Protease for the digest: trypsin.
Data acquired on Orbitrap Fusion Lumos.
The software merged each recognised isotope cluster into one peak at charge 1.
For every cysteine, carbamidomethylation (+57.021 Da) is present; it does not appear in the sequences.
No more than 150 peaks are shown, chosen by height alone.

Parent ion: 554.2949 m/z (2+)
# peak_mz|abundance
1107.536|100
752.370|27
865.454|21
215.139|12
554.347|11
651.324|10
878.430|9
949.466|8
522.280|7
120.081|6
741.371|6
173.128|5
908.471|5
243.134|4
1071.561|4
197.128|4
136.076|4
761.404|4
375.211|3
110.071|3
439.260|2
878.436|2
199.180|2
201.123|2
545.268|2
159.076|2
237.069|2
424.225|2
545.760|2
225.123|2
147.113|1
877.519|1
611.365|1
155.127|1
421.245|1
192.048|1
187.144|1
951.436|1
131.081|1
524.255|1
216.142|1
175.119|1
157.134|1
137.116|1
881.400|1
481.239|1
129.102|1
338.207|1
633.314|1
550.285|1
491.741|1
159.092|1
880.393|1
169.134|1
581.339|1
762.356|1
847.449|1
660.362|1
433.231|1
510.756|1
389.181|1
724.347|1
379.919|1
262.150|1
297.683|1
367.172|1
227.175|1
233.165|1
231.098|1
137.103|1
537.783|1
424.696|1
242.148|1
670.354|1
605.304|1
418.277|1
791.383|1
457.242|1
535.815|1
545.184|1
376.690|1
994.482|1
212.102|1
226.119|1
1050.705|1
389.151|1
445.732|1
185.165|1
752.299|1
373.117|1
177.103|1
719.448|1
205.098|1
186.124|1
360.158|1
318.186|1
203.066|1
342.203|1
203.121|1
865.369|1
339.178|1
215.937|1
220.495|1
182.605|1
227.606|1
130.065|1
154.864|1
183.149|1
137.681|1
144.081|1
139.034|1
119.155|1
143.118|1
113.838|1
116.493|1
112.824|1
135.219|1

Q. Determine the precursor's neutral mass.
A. 1106.575 Da, obtained as 2 × (m/z − 1.00728).

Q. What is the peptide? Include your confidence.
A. ELLTEFGYK(+8)
Confidence: 99%

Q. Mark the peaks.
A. 120.081 -> F immonium | 136.076 -> Y immonium | 137.116 -> y1-H2O+ | 155.127 -> y1+ | 215.139 -> a2+ | 216.142 -> a2+ isotope | 225.123 -> b2-H2O+ | 243.134 -> b2+ | 318.186 -> y2+ | 338.207 -> b3-H2O+ | 375.211 -> y3+ | 376.690 -> y6++ | 424.225 -> y7-H2O++ | 433.231 -> y7++ | 522.280 -> y4+ | 633.314 -> y5-H2O+ | 651.324 -> y5+ | 752.370 -> y6+ | 847.449 -> y7-H2O+ | 865.454 -> y7+

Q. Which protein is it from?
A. Elongation factor Tu, mitochondrial (TUFM, P49411), residues 204 to 212.

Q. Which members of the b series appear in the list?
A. b2.

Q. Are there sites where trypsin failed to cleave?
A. No.

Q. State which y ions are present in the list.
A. y1, y2, y3, y4, y5, y6 and y7.